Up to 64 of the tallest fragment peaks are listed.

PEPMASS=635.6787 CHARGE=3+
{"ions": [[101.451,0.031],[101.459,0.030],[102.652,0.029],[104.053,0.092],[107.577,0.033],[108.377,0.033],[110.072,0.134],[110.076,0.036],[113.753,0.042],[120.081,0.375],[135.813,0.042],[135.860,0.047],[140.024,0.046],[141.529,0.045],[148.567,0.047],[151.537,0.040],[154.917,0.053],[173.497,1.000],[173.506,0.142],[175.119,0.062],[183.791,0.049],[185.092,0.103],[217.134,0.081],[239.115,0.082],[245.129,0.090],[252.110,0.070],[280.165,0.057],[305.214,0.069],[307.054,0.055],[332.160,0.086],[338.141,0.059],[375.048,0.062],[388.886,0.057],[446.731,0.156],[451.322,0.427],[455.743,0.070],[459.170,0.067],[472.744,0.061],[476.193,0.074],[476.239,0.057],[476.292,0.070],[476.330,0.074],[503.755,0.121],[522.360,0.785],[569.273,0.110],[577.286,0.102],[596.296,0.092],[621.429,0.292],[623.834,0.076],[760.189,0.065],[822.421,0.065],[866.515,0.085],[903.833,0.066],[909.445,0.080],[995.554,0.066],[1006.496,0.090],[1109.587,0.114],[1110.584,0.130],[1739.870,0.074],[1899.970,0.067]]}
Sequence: FPSLLTHNENMVAK(tmtpro)
Posterior probability: 99%
Modifications: a TMTpro tag on K14
Elemental formula: C79[13C]7H138N20[15N]2O24S
Theoretical neutral mass: 1904.0151 Da
Mass error: -0.4 ppm
Cleavages seen: 9 of 13
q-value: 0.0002
Source protein: Large ribosomal subunit protein uL1 (Rpl10a, P53026)
Protein positions: 134-147
Marked peaks:
451.322: y1
522.360: y2
621.429: y3
866.515: y5
995.554: y6
623.834: y8²⁺
245.129: b2
332.160: b3
455.743: b8²⁺
577.286: b10²⁺
217.134: a2
185.092: internal PS
239.115: internal TH
252.110: internal HN
104.053: immonium M
110.072: immonium H
120.081: immonium F
305.214: tag ion

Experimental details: Organism: Mus musculus. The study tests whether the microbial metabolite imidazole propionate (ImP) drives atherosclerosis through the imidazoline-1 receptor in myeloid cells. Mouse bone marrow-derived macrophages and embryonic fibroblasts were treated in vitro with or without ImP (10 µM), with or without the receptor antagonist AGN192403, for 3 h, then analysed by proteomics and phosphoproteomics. The proteins underwent trypsin digestion. Fragmentation was carried out by HCD, with Orbitrap Fusion as the instrument.